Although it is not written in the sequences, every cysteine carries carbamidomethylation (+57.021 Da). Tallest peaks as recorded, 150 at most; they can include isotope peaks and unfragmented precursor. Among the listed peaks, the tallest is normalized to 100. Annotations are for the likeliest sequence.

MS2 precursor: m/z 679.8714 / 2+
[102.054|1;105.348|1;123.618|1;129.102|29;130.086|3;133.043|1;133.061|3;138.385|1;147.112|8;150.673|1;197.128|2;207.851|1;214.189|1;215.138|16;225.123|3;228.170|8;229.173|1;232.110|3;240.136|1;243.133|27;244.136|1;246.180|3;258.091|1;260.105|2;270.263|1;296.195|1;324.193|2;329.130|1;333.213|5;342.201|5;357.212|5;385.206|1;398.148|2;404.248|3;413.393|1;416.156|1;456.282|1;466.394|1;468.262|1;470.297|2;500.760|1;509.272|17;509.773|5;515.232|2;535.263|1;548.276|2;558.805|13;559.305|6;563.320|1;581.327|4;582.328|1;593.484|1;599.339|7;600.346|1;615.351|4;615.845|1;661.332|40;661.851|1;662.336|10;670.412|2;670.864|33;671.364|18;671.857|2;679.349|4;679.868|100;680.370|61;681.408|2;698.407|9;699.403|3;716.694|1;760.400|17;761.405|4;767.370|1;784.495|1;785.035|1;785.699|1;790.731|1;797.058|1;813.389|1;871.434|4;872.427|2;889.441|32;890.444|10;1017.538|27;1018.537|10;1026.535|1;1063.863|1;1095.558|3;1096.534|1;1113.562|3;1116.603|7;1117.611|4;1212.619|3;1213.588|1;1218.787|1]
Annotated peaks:
a1: 102.054
y1-H2O: 129.102
y1-NH3: 130.086
immonium C(cam): 133.043
y1: 147.112
int(VP): 197.128
a2: 215.138
b2-H2O: 225.123
y2-H2O: 228.170
y2-H2O isotope: 229.173
b2: 243.133
b2 isotope: 244.136
y2: 246.180
int(PC): 258.091
b3-H2O: 324.193
y3: 333.213
b3: 342.201
int(VKE): 357.212
y4: 404.248
int(PCAS): 416.156
int(VKEV): 456.282
b4: 470.297
y9-NH3++: 500.760
y9++: 509.272
y9++ isotope: 509.773
b10-H2O++: 548.276
y10++: 558.805
y10++ isotope: 559.305
b5-H2O: 581.327
b5-H2O isotope: 582.328
b5: 599.339
b5 isotope: 600.346
y11++: 615.351
y6: 661.332
y6 isotope: 662.336
a6: 670.412
parent-H2O++: 670.864
parent-H2O++ isotope: 671.364
parent++: 679.868
parent++ isotope: 680.370
b6: 698.407
y7: 760.400
y7 isotope: 761.405
y8-H2O: 871.434
y8: 889.441
y8 isotope: 890.444
y9: 1017.538
y9 isotope: 1018.537
b9: 1026.535
b10-NH3: 1096.534
b10: 1113.562
y10: 1116.603
y10 isotope: 1117.611
b11: 1212.619
Putative peptide: ELVKEVPCASVK (almost certain, 99%)
Molecular formula: C59H103N15O19S
Precursor mass error: +0.5 ppm
Share of listed intensity explained: 92%
Bonds covered: 10 of 11
Organism: Homo sapiens
Precursor neutral mass: 1357.728 Da
Residues whose order the peaks leave open: P7-C8

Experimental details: Sample: Homo sapiens. Tandem mass spectra were obtained by HCD.